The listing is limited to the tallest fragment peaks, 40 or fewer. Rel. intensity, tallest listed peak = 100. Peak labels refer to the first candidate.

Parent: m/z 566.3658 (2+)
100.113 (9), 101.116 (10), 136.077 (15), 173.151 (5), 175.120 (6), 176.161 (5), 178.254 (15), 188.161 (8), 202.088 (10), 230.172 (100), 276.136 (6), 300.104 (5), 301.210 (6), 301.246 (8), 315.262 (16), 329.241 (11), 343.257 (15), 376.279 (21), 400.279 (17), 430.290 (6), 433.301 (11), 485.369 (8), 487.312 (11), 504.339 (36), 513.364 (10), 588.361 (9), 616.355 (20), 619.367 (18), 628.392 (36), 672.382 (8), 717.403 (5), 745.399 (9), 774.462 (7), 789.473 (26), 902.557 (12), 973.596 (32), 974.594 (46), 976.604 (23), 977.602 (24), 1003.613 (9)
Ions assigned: {"y1 +K(tmt)": 376.279, "y2 +G": 433.301, "y3 +A": 504.339, "y4 +D": 619.367, "y6 +GI": 789.473, "b1 +(tmt)-L": 343.257, "b2 +G": 400.279, "b3 +I": 513.364, "b4 +D": 628.392, "y3-17": 487.312, "a1": 315.262, "a3": 485.369, "cleaved tag": 230.172}
Top hit: (tmt)-LGIDAGK(tmt) (firm)
Molecular formula: C45[13C]8H92N10[15N]2O14
Matched intensity: 50%
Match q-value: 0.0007
Source protein: Beta-ketoacyl-[acyl-carrier-protein] synthase III (fabH, B8FRS6)
Location: 267-273
Order not shown by the fragments: none

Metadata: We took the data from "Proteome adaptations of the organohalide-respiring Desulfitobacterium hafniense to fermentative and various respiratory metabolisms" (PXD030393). Source organism: Desulfitobacterium hafniense DCB-2. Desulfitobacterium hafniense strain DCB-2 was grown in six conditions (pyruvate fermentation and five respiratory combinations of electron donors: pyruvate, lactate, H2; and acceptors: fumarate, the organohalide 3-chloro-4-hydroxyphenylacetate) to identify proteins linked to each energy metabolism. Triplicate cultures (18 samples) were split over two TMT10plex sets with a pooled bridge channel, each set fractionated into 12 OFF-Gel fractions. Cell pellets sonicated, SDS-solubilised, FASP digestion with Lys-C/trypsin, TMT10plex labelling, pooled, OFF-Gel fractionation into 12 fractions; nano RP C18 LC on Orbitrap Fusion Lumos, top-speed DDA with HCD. Recorded for this sample: strain: DCB-2; material: cells; extract: OFF-Gel peptide fraction; fraction: 02. For digestion, trypsin was used. Run on Orbitrap Fusion Lumos, fragmented with HCD.